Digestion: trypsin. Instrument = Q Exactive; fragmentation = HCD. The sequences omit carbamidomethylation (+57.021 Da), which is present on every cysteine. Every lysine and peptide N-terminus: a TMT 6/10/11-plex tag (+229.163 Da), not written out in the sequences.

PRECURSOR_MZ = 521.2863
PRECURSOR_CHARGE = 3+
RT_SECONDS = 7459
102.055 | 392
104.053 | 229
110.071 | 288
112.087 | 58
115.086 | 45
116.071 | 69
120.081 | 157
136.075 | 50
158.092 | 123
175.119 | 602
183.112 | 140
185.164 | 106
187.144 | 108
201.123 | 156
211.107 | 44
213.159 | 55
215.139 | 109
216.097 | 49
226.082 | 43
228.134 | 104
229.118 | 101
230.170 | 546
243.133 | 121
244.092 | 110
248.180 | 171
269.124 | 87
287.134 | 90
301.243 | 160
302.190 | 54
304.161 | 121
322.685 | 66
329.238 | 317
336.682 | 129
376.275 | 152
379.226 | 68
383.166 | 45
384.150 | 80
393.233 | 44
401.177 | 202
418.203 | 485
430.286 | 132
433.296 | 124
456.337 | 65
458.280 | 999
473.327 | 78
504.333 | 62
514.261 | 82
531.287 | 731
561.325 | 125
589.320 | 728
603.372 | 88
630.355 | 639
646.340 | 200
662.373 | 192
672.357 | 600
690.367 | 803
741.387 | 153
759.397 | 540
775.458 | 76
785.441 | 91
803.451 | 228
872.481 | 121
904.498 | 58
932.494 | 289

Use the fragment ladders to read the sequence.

The neutral mass of the precursor (m/z 521.2863, 3+) is 1560.837 Da.

y series read C-terminus first; origin at water plus a proton (19.018):
y1 175.119: +156.101 = R
y2 304.161: +129.042 = E
y3 418.203: +114.042 = N
y4 531.287: +113.084 = L/I
y5 630.355: +99.068 = V
y6 759.397: +129.042 = E
y7 872.481: +113.084 = L/I
Subtracting the last y ion from MH+: 689.36 = a stretch of undetermined residues

b series, N-terminal end first, starting from the mass of a proton (1.007):
b1 329.238: +328.231 = V with the terminal +229.16
b2 458.280: +129.042 = E
b3 589.320: +131.040 = M
b4 690.367: +101.047 = T
b5 803.451: +113.084 = L/I
b6 932.494: +129.043 = E

Calculated mass 1560.838 Da; matched peptide VEMTLEVLNER. The ladders do not distinguish L from I.

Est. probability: 99%
Explained peaks:
| m/z | ion |
|---|---|
| 102.055 | Imm-E |
| 104.053 | Imm-M |
| 112.087 | Imm-R-NH3 |
| 158.092 | y1-NH3 |
| 175.119 | y1 |
| 185.164 | int(VL-CO) |
| 187.144 | int(TL-CO) |
| 201.123 | int(EV-CO) |
| 211.107 | int(EV-H2O) |
| 213.159 | int(VL) |
| 215.139 | int(TL) |
| 216.097 | int(NE-CO) |
| 226.082 | int(NE-H2O) |
| 228.134 | int(LN) |
| 229.118 | int(EV) |
| 230.170 | intact tag |
| 243.133 | int(LE) |
| 244.092 | int(NE) |
| 287.134 | y2-NH3 |
| 301.243 | a1 |
| 304.161 | y2 |
| 329.238 | b1 |
| 401.177 | y3-NH3 |
| 418.203 | y3 |
| 430.286 | a2 |
| 458.280 | b2 |
| 514.261 | y4-NH3 |
| 531.287 | y4 |
| 561.325 | a3 |
| 589.320 | b3 |
| 630.355 | y5 |
| 662.373 | a4 |
| 672.357 | b4-H2O |
| 690.367 | b4 |
| 741.387 | y6-H2O |
| 759.397 | y6 |
| 775.458 | a5 |
| 785.441 | b5-H2O |
| 803.451 | b5 |
| 872.481 | y7 |
| 904.498 | a6 |
| 932.494 | b6 |